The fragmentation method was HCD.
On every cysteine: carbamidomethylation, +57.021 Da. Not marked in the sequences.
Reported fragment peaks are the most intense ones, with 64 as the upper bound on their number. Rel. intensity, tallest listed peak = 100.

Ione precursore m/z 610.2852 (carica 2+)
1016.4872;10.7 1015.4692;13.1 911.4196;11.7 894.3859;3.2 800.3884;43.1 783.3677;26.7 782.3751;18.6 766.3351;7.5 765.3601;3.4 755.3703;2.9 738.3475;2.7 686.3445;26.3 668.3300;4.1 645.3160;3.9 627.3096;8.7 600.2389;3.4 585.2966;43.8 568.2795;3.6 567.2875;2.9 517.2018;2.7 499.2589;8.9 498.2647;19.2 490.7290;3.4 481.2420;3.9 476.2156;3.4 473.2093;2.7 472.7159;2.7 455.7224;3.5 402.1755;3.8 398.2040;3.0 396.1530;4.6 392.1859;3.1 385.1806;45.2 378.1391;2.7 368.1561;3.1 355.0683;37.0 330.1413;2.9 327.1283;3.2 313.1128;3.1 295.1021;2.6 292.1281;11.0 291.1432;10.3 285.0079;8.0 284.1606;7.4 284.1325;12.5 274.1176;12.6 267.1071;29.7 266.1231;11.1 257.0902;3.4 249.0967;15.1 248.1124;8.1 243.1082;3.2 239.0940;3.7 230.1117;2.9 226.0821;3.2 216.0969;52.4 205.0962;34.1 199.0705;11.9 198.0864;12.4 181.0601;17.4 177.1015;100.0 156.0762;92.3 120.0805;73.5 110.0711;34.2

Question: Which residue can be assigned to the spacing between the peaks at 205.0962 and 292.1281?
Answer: With a residue mass of 87.0320, serine (S) matches the gap of 87.0319.

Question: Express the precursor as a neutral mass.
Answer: 1218.556 Da [(m/z − 1.00728) × 2].

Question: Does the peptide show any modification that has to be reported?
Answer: No reportable modification.

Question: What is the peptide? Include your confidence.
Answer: {"GFSQNTSLTQH": 0.99}

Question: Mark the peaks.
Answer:
- imm H, 110.0711
- imm F, 120.0805
- y1, 156.0762
- a2, 177.1015
- int. SQ-H2O, 198.0864
- b2, 205.0962
- int. SQ, 216.0969
- int. TQ, 230.1117
- int. QN, 243.1082
- y2-H2O, 266.1231
- y2-NH3, 267.1071
- b3-H2O, 274.1176
- y2, 284.1325
- b3, 292.1281
- int. SQN, 330.1413
- y3-NH3, 368.1561
- y3, 385.1806
- y7-NH3^2, 392.1859
- b4-H2O, 402.1755
- y8-H2O^2, 455.7224
- y4-NH3, 481.2420
- y4, 498.2647
- b5-NH3, 517.2018
- y5-H2O, 567.2875
- y5, 585.2966
- y6-H2O, 668.3300
- y6, 686.3445
- y7-H2O, 782.3751
- y7, 800.3884
- y8-NH3, 911.4196
- y9, 1015.4692